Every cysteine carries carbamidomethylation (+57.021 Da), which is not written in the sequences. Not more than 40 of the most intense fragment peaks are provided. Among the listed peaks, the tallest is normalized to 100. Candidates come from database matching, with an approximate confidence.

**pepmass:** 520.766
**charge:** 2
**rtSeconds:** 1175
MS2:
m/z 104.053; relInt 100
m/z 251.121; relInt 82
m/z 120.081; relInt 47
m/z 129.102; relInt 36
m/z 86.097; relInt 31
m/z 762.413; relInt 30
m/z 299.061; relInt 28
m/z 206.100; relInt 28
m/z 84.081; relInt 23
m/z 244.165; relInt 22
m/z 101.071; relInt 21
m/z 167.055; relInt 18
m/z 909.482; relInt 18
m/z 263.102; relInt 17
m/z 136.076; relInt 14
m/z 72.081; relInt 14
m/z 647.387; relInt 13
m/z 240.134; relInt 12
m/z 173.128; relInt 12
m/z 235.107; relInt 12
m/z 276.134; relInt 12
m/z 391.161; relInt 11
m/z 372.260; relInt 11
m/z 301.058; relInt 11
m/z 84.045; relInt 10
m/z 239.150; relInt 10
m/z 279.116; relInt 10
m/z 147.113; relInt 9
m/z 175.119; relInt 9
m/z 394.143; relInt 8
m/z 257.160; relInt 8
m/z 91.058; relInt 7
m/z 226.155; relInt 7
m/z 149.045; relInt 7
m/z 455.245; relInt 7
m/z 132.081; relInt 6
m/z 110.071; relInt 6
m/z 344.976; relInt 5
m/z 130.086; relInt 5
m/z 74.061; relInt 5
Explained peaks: immonium Q-NH3 (84.045) | immonium K-NH3 (84.081) | immonium Q (101.071) | immonium M (104.053) | immonium F (120.081) | y1-H2O (129.102) | y1-NH3 (130.086) | y1 (147.113) | y2-H2O (226.155) | FD-CO internal (235.107) | y2 (244.165) | a2 (251.121) | QK internal (257.160) | FD internal (263.102) | FQ internal (276.134) | b2 (279.116) | y3 (372.260) | DFQ internal (391.161) | b3 (394.143) | y7++ (455.245) | y5 (647.387) | y6 (762.413) | y7 (909.482)
Likeliest peptide: MFDFQKPK (0.99)
Monoisotopic mass: 1039.5161 Da; Cleavages seen: 6 of 7; Neutral mass: 1039.517 Da

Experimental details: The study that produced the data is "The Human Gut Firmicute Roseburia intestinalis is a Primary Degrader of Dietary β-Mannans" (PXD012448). This sample is of Roseburia intestinalis L1-82 origin. Sample details: strain: L1-82; genome: PRJNA30005; medium: YCFA with 0.5% glucose; time: mid-exponential phase. The enzyme used for digestion was trypsin. Acquisition: HCD on Q Exactive.